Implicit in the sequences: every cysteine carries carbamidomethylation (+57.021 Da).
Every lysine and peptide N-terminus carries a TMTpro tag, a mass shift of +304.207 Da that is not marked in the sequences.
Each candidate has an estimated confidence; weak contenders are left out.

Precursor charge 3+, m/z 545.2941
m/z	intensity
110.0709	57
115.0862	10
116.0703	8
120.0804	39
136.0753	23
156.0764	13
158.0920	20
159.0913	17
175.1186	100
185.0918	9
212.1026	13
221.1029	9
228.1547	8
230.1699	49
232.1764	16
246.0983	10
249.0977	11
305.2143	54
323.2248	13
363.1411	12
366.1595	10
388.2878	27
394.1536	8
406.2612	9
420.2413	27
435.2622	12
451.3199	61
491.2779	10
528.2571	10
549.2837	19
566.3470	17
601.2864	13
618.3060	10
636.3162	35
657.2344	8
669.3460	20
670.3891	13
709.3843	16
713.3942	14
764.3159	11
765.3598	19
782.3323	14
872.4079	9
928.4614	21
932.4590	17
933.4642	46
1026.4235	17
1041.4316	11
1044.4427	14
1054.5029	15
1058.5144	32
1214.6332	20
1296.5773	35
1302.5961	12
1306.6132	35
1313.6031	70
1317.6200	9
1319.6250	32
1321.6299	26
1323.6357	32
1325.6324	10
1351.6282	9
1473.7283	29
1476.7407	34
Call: DESEFRDK
Est. probability: 0.99
Mods: only the fixed ones
Elemental formula: C58[13C]14H114N14[15N]4O24
Monoisotopic mass: 1632.8604 Da
Explained intensity: 22%
From protein: Integrin alpha-V (Itgav, P43406)
Protein's organism: Mus musculus
Neutral mass: 1632.860 Da
Residues the ladder does not order: F5-R6
Interpreted peaks:
110.0709	57	?
115.0862	10	?
116.0703	8	?
120.0804	39	F immonium
136.0753	23	?
156.0764	13	?
158.0920	20	?
159.0913	17	?
175.1186	100	?
185.0918	9	?
212.1026	13	?
221.1029	9	?
228.1547	8	?
230.1699	49	?
232.1764	16	?
246.0983	10	?
249.0977	11	?
305.2143	54	cleaved tag
323.2248	13	?
363.1411	12	?
366.1595	10	?
388.2878	27	?
394.1536	8	?
406.2612	9	?
420.2413	27	b1
435.2622	12	y4 2+
451.3199	61	y1
491.2779	10	?
528.2571	10	?
549.2837	19	b2
566.3470	17	y2
601.2864	13	?
618.3060	10	b3-H2O
636.3162	35	b3
657.2344	8	?
669.3460	20	?
670.3891	13	?
709.3843	16	?
713.3942	14	?
764.3159	11	?
765.3598	19	b4
782.3323	14	?
872.4079	9	?
928.4614	21	?
932.4590	17	?
933.4642	46	?
1026.4235	17	?
1041.4316	11	?
1044.4427	14	?
1054.5029	15	?
1058.5144	32	?
1214.6332	20	y7
1296.5773	35	?
1302.5961	12	?
1306.6132	35	?
1313.6031	70	?
1317.6200	9	?
1319.6250	32	?
1321.6299	26	?
1323.6357	32	?
1325.6324	10	?
1351.6282	9	?
1473.7283	29	?
1476.7407	34	?

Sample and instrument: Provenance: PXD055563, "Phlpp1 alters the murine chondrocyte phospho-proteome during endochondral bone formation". The sample material stems from Mus musculus. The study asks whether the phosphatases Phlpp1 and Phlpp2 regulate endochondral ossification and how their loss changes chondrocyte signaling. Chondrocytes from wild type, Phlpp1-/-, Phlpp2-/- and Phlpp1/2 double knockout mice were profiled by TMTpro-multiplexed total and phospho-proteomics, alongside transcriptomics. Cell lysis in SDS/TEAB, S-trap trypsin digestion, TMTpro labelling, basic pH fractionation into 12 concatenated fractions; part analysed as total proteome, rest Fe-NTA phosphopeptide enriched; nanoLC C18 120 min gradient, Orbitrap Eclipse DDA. Conditions of this sample: material: chondrocytes; extract: total protein (unenriched); fraction: 02. Cleaved with trypsin.